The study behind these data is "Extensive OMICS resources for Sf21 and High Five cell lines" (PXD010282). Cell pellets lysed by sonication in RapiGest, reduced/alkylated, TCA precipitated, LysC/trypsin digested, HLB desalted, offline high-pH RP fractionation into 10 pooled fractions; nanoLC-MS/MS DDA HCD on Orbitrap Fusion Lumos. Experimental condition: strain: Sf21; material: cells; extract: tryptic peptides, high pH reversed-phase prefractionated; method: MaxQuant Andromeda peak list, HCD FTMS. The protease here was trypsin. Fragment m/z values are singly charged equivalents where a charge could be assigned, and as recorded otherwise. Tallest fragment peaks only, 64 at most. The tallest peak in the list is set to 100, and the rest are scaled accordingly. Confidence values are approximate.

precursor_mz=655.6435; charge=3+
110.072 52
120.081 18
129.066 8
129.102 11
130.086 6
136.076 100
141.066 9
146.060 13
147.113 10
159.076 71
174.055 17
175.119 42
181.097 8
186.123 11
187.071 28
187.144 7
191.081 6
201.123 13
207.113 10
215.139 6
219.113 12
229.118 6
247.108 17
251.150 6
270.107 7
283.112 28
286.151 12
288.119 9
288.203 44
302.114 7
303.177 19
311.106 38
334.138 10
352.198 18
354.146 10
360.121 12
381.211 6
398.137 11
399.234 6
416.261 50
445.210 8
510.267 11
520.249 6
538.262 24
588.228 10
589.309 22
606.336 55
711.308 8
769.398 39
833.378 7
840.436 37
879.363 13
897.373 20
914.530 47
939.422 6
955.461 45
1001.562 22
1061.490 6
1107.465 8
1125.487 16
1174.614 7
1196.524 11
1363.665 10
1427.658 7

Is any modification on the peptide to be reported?
Yes. Modification entry: oxidation on M7 and oxidation to kynurenine on W13.

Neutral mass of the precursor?
1963.909 Da, i.e. (m/z − 1.00728) × 3.

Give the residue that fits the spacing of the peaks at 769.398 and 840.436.
The observed gap, 71.038, agrees with the residue mass of alanine (A), 71.037.

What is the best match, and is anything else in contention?
DATLHPM(ox)DIDAYW(kyn)LQR
Chance of being right: 85%
Lower-ranked matches: DATLHP(ox)MDIDAYW(kyn)LQR - 5%
The fragments leave the site open.

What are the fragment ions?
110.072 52 imm(H)
120.081 18 n/a
129.066 8 n/a
129.102 11 n/a
130.086 6 n/a
136.076 100 imm(Y)
141.066 9 n/a
146.060 13 n/a
147.113 10 n/a
159.076 71 a2
174.055 17 n/a
175.119 42 y1
181.097 8 n/a
186.123 11 n/a
187.071 28 b2
187.144 7 int. TL-CO
191.081 6 n/a
201.123 13 int. DI-CO
207.113 10 n/a
215.139 6 int. TL
219.113 12 n/a
229.118 6 int. DI
247.108 17 n/a
251.150 6 int. LH
270.107 7 b3-H2O
283.112 28 n/a
286.151 12 y2-NH3
288.119 9 b3
288.203 44 n/a
302.114 7 n/a
303.177 19 y2
311.106 38 n/a
334.138 10 n/a
352.198 18 int. TLH
354.146 10 int. YW(kyn)
360.121 12 int. PM(ox)D
381.211 6 n/a
398.137 11 n/a
399.234 6 y3-NH3
416.261 50 y3
445.210 8 n/a
510.267 11 a5
520.249 6 b5-H2O
538.262 24 b5
588.228 10 n/a
589.309 22 y4-NH3
606.336 55 y4
711.308 8 n/a
769.398 39 y5
833.378 7 b8-CH4SO
840.436 37 y6
879.363 13 b8-H2O
897.373 20 b8
914.530 47 n/a
939.422 6 n/a
955.461 45 y7
1001.562 22 n/a
1061.490 6 b10-CH4SO
1107.465 8 n/a
1125.487 16 b10
1174.614 7 n/a
1196.524 11 b11
1363.665 10 y11-CH4SO
1427.658 7 y11

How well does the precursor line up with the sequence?
Expected m/z 655.6439; deviation -0.6 ppm.

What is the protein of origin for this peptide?
U5 small nuclear ribonucleoprotein 200 kDa helicase (LOC118278594, A0A9R0F426, Spodoptera frugiperda), residues 265 to 280 (other genes whose proteins hold it: 1).